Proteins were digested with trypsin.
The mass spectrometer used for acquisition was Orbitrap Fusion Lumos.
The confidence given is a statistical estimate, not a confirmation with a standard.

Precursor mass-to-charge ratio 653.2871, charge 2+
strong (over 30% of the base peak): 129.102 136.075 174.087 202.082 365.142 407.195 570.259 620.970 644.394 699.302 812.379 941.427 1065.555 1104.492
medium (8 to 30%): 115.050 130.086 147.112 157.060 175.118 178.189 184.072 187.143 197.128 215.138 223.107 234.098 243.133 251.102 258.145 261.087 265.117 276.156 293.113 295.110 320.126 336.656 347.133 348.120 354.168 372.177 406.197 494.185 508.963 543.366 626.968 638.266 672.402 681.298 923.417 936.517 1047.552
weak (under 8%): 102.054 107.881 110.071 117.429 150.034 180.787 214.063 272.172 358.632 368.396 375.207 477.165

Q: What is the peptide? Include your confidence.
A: NSYEIEYMEK
Reliability: 99%
Also possible: none

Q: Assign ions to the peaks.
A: 147.112 = y1 +K, 276.156 = y2 +E, 407.195 = y3 +M, 570.259 = y4 +Y, 699.302 = y5 +E, 812.379 = y6 +I, 941.427 = y7 +E, 1104.492 = y8 +Y, 202.082 = b2 +NS, 365.142 = b3 +Y, 494.185 = b4 +E, 129.102 = y1-H2O, 130.086 = y1-NH3, 258.145 = y2-H2O, 681.298 = y5-H2O, 923.417 = y7-H2O, 184.072 = b2-H2O, 347.133 = b3-H2O, 348.120 = b3-NH3, 477.165 = b4-NH3, 174.087 = a2, 215.138 = int EI-CO, 223.107 = int SY-CO, 243.133 = int EI, 251.102 = int SY, 265.117 = int YE-CO, 293.113 = int YE, 295.110 = int YM, 354.168 = int EIE-H2O, 372.177 = int EIE, 406.197 = int YEI, 102.054 = Imm-E, 136.075 = Imm-Y

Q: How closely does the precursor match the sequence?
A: m/z (calc) = 653.2870; error = +0.1 ppm.

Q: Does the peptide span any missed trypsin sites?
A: There are none.